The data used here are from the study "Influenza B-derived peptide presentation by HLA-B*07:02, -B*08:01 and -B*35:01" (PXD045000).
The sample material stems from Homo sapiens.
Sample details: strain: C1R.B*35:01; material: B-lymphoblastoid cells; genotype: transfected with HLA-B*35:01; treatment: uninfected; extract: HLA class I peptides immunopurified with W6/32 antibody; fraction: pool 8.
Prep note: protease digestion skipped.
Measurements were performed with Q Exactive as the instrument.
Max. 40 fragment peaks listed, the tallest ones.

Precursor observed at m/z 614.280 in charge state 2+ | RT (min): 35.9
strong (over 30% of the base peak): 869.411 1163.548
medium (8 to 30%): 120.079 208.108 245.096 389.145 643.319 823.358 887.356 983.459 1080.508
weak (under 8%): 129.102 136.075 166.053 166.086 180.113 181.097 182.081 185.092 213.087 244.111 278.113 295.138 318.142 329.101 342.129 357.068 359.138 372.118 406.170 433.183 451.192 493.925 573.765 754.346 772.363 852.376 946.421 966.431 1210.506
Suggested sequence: M(ox)PNPEGRYTF
Assignment confidence: 0.99
Close rivals: nothing close
Formula: C54H78N14O17S | Theoretical neutral mass: 1226.5390 Da | Explained intensity: 55% | Protein match: Receptor tyrosine-protein kinase erbB-2 (ERBB2, P04626) | Species: Homo sapiens | Order not shown by the fragments: G6-T9
Identified fragments: 869.411 -> y7 | 643.319 -> y5 | 1080.508 -> y9 | 983.459 -> y8 | 245.096 -> b2 | 120.079 -> imm F | 181.097 -> b2-CH4SO | 166.086 -> y1 | 772.363 -> y6 | 136.075 -> imm Y | 359.138 -> b3 | 295.138 -> b3-CH4SO | 966.431 -> y8-NH3 | 754.346 -> y6-H2O